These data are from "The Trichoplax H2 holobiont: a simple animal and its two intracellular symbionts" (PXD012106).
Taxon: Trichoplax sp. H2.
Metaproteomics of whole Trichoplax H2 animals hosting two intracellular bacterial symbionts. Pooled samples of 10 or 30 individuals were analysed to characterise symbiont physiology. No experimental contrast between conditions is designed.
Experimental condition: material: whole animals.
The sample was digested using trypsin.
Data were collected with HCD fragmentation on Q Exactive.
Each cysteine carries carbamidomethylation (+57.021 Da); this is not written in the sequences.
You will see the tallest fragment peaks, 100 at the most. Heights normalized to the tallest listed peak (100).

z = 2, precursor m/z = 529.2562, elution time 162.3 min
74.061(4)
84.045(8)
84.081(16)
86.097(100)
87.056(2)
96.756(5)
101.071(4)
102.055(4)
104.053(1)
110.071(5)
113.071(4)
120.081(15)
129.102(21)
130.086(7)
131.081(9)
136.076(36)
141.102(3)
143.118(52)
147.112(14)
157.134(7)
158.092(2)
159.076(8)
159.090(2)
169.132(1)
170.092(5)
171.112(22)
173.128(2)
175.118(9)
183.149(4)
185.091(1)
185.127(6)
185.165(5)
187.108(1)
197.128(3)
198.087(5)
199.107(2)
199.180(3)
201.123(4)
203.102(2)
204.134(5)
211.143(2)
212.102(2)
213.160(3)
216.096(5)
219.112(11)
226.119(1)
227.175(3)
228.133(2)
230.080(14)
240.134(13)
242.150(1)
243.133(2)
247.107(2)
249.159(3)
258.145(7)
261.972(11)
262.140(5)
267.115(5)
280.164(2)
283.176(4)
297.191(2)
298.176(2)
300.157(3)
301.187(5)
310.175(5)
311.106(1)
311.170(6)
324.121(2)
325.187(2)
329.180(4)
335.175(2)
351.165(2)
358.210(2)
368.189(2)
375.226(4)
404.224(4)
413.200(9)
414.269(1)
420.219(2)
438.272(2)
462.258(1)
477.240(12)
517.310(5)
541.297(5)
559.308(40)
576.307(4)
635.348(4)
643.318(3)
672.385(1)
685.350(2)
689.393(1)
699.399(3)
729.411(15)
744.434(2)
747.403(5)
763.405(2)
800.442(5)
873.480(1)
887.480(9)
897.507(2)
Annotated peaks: 147.112 [y1], 204.134 [y2], 335.175 [y3], 747.403 [y7], 311.106 [b2], 129.102 [y1-18], 130.086 [y1-17], 187.108 [y2-17], 247.107 [b2-64], 300.157 [int(GIE)], 84.045 [E-18 immonium], 84.081 [K-17 immonium], 86.097 [L/I immonium], 102.055 [E immonium], 104.053 [M immonium], 136.076 [Y immonium]
Possible peptides:
1) YM[+15.9949]GIELMGK - 90%
Elemental formula: C46H76N10O14S2 | Calculated mass: 1056.4984 Da | Error: -0.5 ppm | Backbone bonds with an ion: 4 of 8 | Source protein: D-3-phosphoglycerate dehydrogenase (TRIADDRAFT_37449, B3RTC6) | Position in protein: 136-144 | Precursor neutral mass: 1056.498 Da
Probable co-eluting peptide: GLSAGIPSLDK [z=2] - 171.112 [b2], 258.145 [b3], 262.140 [y2], 329.180 [b4], 375.226 [y3], 462.258 [y4], 559.308 [y5], 729.411 [y7], 887.480 [y9]